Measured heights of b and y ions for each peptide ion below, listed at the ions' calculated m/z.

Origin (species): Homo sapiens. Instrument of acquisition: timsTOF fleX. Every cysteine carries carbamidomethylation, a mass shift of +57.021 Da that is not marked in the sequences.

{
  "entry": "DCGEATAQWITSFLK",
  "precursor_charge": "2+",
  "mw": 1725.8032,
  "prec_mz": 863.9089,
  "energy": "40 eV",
  "mzs": [595.345, 634.214, 833.309, 894.508, 1019.389, 1022.567, 1093.604, 1132.473, 1194.652],
  "intensities": [34, 30, 19, 13, 52, 100, 7, 57, 39],
  "annotation": ["y5", "b6", "b8", "y7", "b9", "y8", "y9", "b10", "y10"]
}

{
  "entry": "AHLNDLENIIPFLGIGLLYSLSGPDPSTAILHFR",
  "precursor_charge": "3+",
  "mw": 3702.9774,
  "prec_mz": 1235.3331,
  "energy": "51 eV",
  "mzs": [916.009, 972.551, 1020.511, 1022.547, 1041.584],
  "intensities": [72, 23, 100, 85, 62],
  "annotation": ["b17^2", "b18^2", "b9", "y19^2", "y9"]
}

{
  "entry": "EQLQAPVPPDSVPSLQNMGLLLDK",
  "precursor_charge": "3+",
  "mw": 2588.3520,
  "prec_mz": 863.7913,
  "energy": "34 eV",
  "mzs": [912.482, 1010.543, 1031.555, 1046.061, 1075.542],
  "intensities": [90, 89, 67, 22, 100],
  "annotation": ["y17^2", "y19^2", "y9", "y20^2", "b10"]
}

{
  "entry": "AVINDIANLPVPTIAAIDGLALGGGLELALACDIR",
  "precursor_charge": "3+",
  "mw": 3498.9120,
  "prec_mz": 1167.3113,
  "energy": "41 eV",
  "mzs": [818.419, 907.477, 924.515, 931.503, 964.020, 1035.057, 1060.546, 1091.599, 1120.636, 1288.709],
  "intensities": [40, 63, 100, 42, 54, 25, 65, 44, 10, 25],
  "annotation": ["y7", "y18^2", "b9", "y8", "y19^2", "y21^2", "y9", "y22^2", "b11", "y26^2"]
}

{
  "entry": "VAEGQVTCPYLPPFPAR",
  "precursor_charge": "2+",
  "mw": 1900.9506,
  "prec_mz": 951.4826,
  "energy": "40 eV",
  "mzs": [685.352, 845.382, 960.530, 1057.583, 1105.498, 1217.614, 1218.582],
  "intensities": [100, 14, 27, 16, 14, 26, 19],
  "annotation": ["b7", "b8", "y8", "y9", "b10", "y10", "b11"]
}

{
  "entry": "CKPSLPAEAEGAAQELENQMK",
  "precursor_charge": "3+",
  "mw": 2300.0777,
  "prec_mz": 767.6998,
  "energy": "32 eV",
  "mzs": [858.399, 883.434, 891.422, 891.424, 948.444, 954.471, 958.457, 1006.983, 1012.473, 1019.483, 1077.993, 1083.514, 1090.520, 1140.535, 1161.557],
  "intensities": [62, 74, 14, 52, 12, 47, 54, 49, 49, 64, 100, 28, 26, 46, 65],
  "annotation": ["y16^2", "b8", "b17^2", "y7", "b18^2", "b9", "y18^2", "y19^2", "b19^2", "y8", "b20^2", "b10", "y9", "b11", "y10"]
}

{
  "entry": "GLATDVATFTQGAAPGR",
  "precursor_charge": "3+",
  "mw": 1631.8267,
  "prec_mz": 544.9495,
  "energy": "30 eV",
  "mzs": [731.868, 757.395, 876.446, 904.464, 1005.511, 1076.548],
  "intensities": [43, 45, 36, 100, 71, 100],
  "annotation": ["y15^2", "y8", "b9", "y9", "y10", "y11"]
}

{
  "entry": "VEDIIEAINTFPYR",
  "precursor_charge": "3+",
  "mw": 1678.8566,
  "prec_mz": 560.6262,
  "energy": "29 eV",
  "mzs": [699.356, 883.477, 910.478, 981.515, 997.520, 1098.568, 1110.558],
  "intensities": [96, 81, 52, 100, 65, 90, 44],
  "annotation": ["b6", "b8", "y7", "y8", "b9", "b10", "y9"]
}

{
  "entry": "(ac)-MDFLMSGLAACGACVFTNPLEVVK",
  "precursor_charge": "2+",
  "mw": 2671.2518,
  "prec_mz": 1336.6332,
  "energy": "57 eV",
  "mzs": [798.472, 899.520, 937.416, 1008.453, 1046.588, 1079.490, 1145.656],
  "intensities": [69, 25, 48, 100, 77, 25, 27],
  "annotation": ["y7", "y8", "b8", "b9", "y9", "b10", "y10"]
}

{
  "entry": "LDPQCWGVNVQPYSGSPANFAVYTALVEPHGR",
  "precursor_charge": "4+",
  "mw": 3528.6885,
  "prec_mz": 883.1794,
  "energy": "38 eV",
  "mzs": [800.340, 807.447, 857.361, 871.455, 878.484, 914.971, 943.481, 956.429, 979.532, 986.997, 1068.529, 1070.472, 1117.055, 1142.595, 1169.541],
  "intensities": [47, 30, 23, 40, 63, 49, 100, 43, 23, 58, 61, 23, 60, 59, 35],
  "annotation": ["b6", "y7", "b7", "y16^2", "y8", "y17^2", "y18^2", "b8", "y9", "y19^2", "y20^2", "b9", "y21^2", "y10", "b10"]
}

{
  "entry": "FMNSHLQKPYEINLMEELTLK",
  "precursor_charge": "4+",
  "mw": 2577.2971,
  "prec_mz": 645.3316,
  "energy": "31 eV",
  "mzs": [542.274, 730.334, 858.393, 858.432, 863.454, 976.538, 981.534, 986.488, 988.474, 1109.537],
  "intensities": [57, 81, 39, 77, 17, 24, 100, 52, 43, 39],
  "annotation": ["b9^2", "b6", "b7", "b14^2", "y7", "y8", "y16^2", "b8", "b16^2", "b18^2"]
}

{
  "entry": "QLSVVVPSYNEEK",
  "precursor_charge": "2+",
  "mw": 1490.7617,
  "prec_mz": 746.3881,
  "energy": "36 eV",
  "mzs": [866.389, 965.457, 1064.526, 1163.594, 1250.626],
  "intensities": [64, 74, 61, 44, 100],
  "annotation": ["y7", "y8", "y9", "y10", "y11"]
}